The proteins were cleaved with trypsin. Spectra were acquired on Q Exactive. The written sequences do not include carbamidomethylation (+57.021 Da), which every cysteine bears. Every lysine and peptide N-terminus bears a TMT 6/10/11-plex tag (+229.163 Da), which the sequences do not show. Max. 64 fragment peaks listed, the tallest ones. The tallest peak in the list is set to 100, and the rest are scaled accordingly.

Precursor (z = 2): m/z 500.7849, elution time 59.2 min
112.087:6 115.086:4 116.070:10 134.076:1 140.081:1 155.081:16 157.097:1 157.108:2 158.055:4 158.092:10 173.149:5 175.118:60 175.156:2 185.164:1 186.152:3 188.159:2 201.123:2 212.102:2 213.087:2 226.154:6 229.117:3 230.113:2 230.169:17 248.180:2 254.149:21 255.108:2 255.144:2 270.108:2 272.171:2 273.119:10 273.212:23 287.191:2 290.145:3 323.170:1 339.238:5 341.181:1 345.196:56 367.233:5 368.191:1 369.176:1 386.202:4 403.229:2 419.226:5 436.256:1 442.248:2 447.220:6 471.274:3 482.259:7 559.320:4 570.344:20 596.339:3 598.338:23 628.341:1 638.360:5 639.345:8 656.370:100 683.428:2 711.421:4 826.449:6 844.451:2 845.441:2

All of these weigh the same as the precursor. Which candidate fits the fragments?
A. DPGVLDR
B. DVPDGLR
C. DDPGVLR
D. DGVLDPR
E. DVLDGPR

A
Matches (b and y ions) = 10 for A, 4 for B, 4 for C, 5 for D and 5 for E.

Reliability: good, 95%
Annotated peaks: 112.09 is R-NH3 immonium, 155.08 is internal-PG, 157.10 is internal-GV, 157.11 is y(1)-H2O+, 158.09 is y(1)-NH3+, 175.12 is y(1)+, 201.12 is internal-LD-CO, 229.12 is internal-LD, 230.17 is whole tag, 254.15 is internal-PGV, 273.12 is y(2)-NH3+, 290.15 is y(2)+, 345.20 is b(1)+, 367.23 is internal-PGVL, 386.20 is y(3)-NH3+, 403.23 is y(3)+, 442.25 is b(2)+, 471.27 is a(3)+, 482.26 is internal-PGVLD, 559.32 is y(5)+, 570.34 is a(4)+, 598.34 is b(4)+, 638.36 is y(6)-H2O+, 639.35 is y(6)-NH3+, 656.37 is y(6)+, 683.43 is a(5)+, 711.42 is b(5)+, 826.45 is b(6)+